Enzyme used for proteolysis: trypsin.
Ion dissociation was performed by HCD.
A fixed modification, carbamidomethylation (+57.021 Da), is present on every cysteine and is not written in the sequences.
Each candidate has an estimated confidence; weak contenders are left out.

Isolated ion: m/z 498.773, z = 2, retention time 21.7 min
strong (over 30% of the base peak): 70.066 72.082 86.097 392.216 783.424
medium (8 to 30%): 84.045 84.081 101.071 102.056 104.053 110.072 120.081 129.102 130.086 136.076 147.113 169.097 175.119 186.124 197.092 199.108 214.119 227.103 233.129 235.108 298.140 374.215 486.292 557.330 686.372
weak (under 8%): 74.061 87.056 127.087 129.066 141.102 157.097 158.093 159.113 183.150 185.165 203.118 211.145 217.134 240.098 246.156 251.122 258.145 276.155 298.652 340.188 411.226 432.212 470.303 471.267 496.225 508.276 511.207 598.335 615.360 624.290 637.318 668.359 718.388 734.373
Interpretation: VNPEAPLEK
Assignment confidence: firm
PTMs: none | Monoisotopic mass: 995.5288 Da | Bonds covered: 6 of 8 | Observed mass: 995.531 Da
Annotation: imm P at 70.066, imm V at 72.082, imm E-H2O at 84.045, imm K-NH3 at 84.081, imm L/I at 86.097, imm N at 87.056, imm E at 102.056, y1-H2O+ at 129.102, y1-NH3+ at 130.086, internal AP-CO at 141.102, y1+ at 147.113, internal AP at 169.097, internal PL-CO at 183.150, a2+ at 186.124, b2-NH3+ at 197.092, internal PE-CO at 199.108, internal PL at 211.145, b2+ at 214.119, internal PE at 227.103, y2-H2O+ at 258.145, y2+ at 276.155, internal PEA at 298.140, internal PLE at 340.188, y7++ at 392.216, internal EAPL at 411.226, y4+ at 486.292, internal PEAPL at 508.276, y5+ at 557.330, internal PEAPLE at 637.318, y6-H2O+ at 668.359, y6+ at 686.372, y7+ at 783.424